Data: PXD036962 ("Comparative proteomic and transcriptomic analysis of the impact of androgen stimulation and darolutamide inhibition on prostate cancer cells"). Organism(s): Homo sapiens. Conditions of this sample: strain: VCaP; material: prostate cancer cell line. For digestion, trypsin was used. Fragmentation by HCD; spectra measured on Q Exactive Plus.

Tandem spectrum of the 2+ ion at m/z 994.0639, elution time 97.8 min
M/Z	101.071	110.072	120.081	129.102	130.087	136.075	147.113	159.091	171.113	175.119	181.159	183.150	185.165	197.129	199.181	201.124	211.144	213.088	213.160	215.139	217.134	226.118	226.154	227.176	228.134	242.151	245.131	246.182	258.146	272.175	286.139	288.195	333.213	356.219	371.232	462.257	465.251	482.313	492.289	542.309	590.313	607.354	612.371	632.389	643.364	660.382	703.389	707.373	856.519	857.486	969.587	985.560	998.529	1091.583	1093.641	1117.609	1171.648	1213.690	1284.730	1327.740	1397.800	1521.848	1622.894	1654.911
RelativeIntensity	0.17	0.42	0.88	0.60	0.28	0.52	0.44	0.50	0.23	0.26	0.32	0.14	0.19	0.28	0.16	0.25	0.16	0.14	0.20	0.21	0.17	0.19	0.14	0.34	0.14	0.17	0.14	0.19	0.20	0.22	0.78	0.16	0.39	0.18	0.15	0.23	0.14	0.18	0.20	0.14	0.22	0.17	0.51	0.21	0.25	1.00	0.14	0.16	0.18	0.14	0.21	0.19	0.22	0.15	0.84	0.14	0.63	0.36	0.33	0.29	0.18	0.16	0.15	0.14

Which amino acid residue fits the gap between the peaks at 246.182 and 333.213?
The residue matching the gap of 87.031 is serine (S), residue mass 87.032.

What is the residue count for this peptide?
A total of 17 residues.

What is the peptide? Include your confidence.
RYNIIPVLSDILQESVK - high

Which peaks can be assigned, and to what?
660.382 -> b5 | 1171.648 -> b10 | 129.102 -> y1-18 | 136.075 -> immonium Y | 147.113 -> y1 | 333.213 -> y3 | 1284.730 -> b11 | 1327.740 -> y12 | 130.087 -> y1-17 | 643.364 -> b5-17 | 462.257 -> y4 | 590.313 -> y5 | 632.389 -> a5 | 969.587 -> b8 | 246.182 -> y2 | 985.560 -> prec-17^2 | 1397.800 -> b12 | 101.071 -> immonium Q | 1654.911 -> b14 | 703.389 -> y6

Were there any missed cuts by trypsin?
n = 1; after R1.